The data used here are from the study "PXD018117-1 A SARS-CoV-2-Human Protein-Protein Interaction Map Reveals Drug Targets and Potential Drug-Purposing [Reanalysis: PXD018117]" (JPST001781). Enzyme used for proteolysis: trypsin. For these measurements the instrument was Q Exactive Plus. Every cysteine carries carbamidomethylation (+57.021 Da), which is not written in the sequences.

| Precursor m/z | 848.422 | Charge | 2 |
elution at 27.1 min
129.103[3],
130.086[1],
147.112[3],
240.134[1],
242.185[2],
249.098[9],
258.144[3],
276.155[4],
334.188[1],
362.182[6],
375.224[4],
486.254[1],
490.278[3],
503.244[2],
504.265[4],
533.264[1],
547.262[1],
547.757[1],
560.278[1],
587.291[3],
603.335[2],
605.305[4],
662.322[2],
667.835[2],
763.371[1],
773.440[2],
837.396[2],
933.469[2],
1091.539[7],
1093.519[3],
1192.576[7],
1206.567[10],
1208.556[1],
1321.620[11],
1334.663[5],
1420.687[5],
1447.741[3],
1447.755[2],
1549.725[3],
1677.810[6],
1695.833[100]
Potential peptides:
1) [-17.0265]-QHLKDGTCGLVEVEK 0.50
2) [-17.0265]-QHIKDGTCGLVEVEK 0.50
Leucine and isoleucine cannot be told apart here.
Precursor neutral mass: 1694.829 Da
Peaks accounted for under the best match: y1-H2O 129.103 | y1-NH3 130.086 | y1 147.112 | int(LK) 242.185 | b2 249.098 | y2-H2O 258.144 | y2 276.155 | a3 334.188 | b3 362.182 | y3 375.224 | y4-H2O 486.254 | b4 490.278 | y4 504.265 | b10++ 547.262 | b5-H2O 587.291 | y5 603.335 | b5 605.305 | b6 662.322 | y12++ 667.835 | b7 763.371 | y7 773.440 | y8 933.469 | y10 1091.539 | b10 1093.519 | b11 1192.576 | y11 1206.567 | b12 1321.620 | y12 1334.663 | b13 1420.687 | y13 1447.741 | b14 1549.725 | parent 1695.833